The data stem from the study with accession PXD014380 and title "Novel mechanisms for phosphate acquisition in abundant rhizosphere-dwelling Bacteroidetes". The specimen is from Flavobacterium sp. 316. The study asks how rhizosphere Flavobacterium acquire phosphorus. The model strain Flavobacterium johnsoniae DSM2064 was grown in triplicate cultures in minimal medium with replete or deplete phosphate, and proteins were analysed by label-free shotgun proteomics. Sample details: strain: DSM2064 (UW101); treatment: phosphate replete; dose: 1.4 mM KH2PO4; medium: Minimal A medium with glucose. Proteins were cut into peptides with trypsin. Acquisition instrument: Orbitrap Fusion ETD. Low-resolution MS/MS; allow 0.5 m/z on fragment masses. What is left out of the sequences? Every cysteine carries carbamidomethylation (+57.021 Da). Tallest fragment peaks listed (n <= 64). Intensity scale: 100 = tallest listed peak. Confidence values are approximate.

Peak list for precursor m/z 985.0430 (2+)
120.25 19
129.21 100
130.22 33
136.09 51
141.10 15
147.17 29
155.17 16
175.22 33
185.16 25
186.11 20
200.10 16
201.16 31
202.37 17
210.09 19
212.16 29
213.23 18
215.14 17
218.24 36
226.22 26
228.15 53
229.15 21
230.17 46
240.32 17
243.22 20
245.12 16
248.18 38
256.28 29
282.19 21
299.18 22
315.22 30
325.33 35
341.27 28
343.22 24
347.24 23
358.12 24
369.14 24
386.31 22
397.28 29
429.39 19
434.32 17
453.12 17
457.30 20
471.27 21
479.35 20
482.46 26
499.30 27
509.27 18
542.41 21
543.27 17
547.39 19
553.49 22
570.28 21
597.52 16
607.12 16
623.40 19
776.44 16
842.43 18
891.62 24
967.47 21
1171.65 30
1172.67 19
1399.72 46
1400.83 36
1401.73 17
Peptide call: VKAGTLPMPAININDSVTK
Confidence in the match: 0.99
Runners-up: -
Modifications: none | Chemical formula: C86H149N23O27S | Intensity explained: 40% | Bonds covered: 10 of 18 | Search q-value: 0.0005 | Protein: Adenosylhomocysteinase (ahcY, A0ABY0L747) | Order taken from the database: V1-K2, G4-T5, P7-M8, P9-N12, I13-D15
Labelled peaks: 147.17 y1, 248.18 y2, 347.24 y3, 434.32 y4, 776.44 y7, 1171.65 y11, 1399.72 y13, 228.15 b2, 299.18 b3, 457.30 b5, 570.28 b6, 597.52 b12++, 129.21 y1-H2O, 230.17 y2-H2O, 210.09 b2-H2O, 282.19 b3-NH3, 553.49 b6-NH3, 200.10 a2, 429.39 a5, 542.41 a6, 1172.67 y11 isotope, 1400.83 y13 isotope